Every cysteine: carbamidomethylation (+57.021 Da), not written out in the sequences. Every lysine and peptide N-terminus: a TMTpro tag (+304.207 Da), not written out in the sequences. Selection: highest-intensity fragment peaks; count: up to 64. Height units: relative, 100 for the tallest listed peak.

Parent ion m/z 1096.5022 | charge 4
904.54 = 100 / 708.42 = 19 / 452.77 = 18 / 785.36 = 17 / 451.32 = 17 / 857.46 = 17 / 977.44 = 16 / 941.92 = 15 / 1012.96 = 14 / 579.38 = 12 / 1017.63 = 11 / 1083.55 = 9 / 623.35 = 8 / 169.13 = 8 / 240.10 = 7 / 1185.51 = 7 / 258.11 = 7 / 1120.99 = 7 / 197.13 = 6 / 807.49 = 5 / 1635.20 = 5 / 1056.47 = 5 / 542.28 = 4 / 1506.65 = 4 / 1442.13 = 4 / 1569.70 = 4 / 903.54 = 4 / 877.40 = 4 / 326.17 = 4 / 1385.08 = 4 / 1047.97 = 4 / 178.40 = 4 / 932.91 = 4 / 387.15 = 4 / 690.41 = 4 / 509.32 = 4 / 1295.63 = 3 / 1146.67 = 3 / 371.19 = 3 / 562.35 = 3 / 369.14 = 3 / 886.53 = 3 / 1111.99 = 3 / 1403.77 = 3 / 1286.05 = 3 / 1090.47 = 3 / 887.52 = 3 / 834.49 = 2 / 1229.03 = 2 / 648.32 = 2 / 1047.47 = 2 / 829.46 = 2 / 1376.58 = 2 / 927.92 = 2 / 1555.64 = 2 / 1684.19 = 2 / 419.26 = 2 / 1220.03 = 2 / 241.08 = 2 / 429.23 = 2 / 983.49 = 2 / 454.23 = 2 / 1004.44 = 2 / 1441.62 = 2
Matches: {"NGFPHPEPDCNPSEAASEESNS[Phospho]EIEQEIPVEQK": "more likely than not", "NGFPHPEPDCNPSEAASEES[Phospho]NSEIEQEIPVEQK": "less likely"}
The peaks do not settle the modification site.
Neutral mass: 4381.980 Da
Peak annotations (best match):
904.54 = 100 "y5" / 708.42 = 19 "y3" / 452.77 = 18 "y5²⁺" / 785.36 = 17 "b11²⁺" / 451.32 = 17 "y1" / 857.46 = 17 "b5" / 977.44 = 16 "b15²⁺" / 941.92 = 15 "b14²⁺" / 1012.96 = 14 "b16²⁺" / 579.38 = 12 "y2" / 1017.63 = 11 "y6" / 1083.55 = 9 "b7" / 623.35 = 8 "b3" / 169.13 = 8 "int(PV-CO)" / 240.10 = 7 "int(EQ-H2O)" / 1185.51 = 7 "b19²⁺" / 258.11 = 7 "int(EQ)" / 1120.99 = 7 "b18²⁺" / 197.13 = 6 "int(PV)" / 807.49 = 5 "y4" / 1635.20 = 5 "?" / 1056.47 = 5 "b17²⁺" / 542.28 = 4 "b7²⁺" / 1506.65 = 4 "?" / 1442.13 = 4 "b24-H3PO4²⁺ M+1" / 1569.70 = 4 "b11" / 903.54 = 4 "?" / 877.40 = 4 "b13²⁺" / 326.17 = 4 "int(PVE)" / 1385.08 = 4 "b23-H3PO4²⁺" / 1047.97 = 4 "b17-H2O²⁺ M+1" / 178.40 = 4 "?" / 932.91 = 4 "b14-H2O²⁺" / 387.15 = 4 "int(EQE)" / 690.41 = 4 "y3-H2O" / 509.32 = 4 "y6²⁺" / 1295.63 = 3 "b9" / 1146.67 = 3 "y7" / 371.19 = 3 "int(IEQ)" / 562.35 = 3 "y2-NH3" / 369.14 = 3 "int(EQE-H2O)" / 886.53 = 3 "y5-H2O" / 1111.99 = 3 "b18-H2O²⁺" / 1403.77 = 3 "y9" / 1286.05 = 3 "b21²⁺" / 1090.47 = 3 "?" / 887.52 = 3 "y5-NH3" / 834.49 = 2 "?" / 1229.03 = 2 "b20²⁺" / 648.32 = 2 "b9²⁺" / 1047.47 = 2 "b17-H2O²⁺" / 829.46 = 2 "a5" / 1376.58 = 2 "?" / 927.92 = 2 "?" / 1555.64 = 2 "?" / 1684.19 = 2 "?" / 419.26 = 2 "b1" / 1220.03 = 2 "b20-H2O²⁺" / 241.08 = 2 "?" / 429.23 = 2 "b5²⁺" / 983.49 = 2 "?" / 454.23 = 2 "int(PVEQ)" / 1004.44 = 2 "b16-NH3²⁺" / 1441.62 = 2 "b24-H3PO4²⁺"

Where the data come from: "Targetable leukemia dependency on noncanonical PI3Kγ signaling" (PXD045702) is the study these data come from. Sample organism: Homo sapiens. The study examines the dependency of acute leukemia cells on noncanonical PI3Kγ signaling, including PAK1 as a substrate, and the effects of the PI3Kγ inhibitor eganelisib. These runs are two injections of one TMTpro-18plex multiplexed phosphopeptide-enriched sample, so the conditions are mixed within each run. Digestion enzyme: trypsin. These are HCD spectra acquired on Orbitrap Fusion Lumos.